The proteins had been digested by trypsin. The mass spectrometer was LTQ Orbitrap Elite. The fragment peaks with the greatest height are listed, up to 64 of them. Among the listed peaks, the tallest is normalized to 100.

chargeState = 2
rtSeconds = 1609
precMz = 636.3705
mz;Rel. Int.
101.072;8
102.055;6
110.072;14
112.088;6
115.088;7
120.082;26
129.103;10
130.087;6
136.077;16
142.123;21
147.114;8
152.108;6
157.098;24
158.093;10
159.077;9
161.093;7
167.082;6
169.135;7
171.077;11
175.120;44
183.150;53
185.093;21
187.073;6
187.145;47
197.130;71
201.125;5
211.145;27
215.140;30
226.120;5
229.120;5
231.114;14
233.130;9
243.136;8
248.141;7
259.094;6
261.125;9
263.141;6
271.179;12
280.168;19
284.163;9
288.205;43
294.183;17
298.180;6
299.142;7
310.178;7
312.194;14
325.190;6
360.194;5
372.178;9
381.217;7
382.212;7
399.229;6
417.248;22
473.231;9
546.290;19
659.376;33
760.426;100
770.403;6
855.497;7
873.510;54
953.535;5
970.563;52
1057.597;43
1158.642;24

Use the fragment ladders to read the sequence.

In neutral form, the 2+ precursor at m/z 636.3705 has a mass of 1270.726 Da.

In the y series, reading runs from the C-terminus and begins at water plus a proton (19.018):
y1 175.120: +156.102 = R
y2 288.205: +113.085 = L/I
y3 417.248: +129.043 = E
y4 546.290: +129.042 = E
y5 659.376: +113.086 = L/I
y6 760.426: +101.050 = T
y7 873.510: +113.084 = L/I
y8 970.563: +97.053 = P
y9 1057.597: +87.034 = S
y10 1158.642: +101.045 = T
Delta mass, final y ion to intact peptide (MH+): 113.09 = L/I

Beginning at a proton (1.007), read the b ions from the N-terminus:
b2 215.140: +214.133 = a gap (could be L/I + T, in either order)
b4 399.229: +184.089 = a gap (could be P + S, in either order)

ITSPLTLEELR is the matched peptide, and its calculated mass is 1270.713 Da. Telling L from I takes more than these masses.

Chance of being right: 99%
Annotated peaks: y6 (760.426) | b2-H2O (197.130) | y7 (873.510) | internal PL-CO (183.150) | y8 (970.563) | a2 (187.145) | y1 (175.120) | y9 (1057.597) | y2 (288.205) | y5 (659.376) | b2 (215.140) | internal PL (211.145) | y10 (1158.642) | internal SP-CO (157.098) | y3 (417.248) | internal SP (185.093) | y4 (546.290) | internal SPL-H2O (280.168) | internal PLT-H2O (294.183) | internal PLT (312.194) | y2-NH3 (271.179) | y1-NH3 (158.093) | b3-H2O (284.163) | internal LEE (372.178) | internal LE (243.136) | b4-H2O (381.217) | internal SP-H2O (167.082) | internal SPL (298.180) | internal EE (259.094) | b4 (399.229) | Imm-R-NH3 (112.088) | Imm-E (102.055) | y8-NH3 (953.535)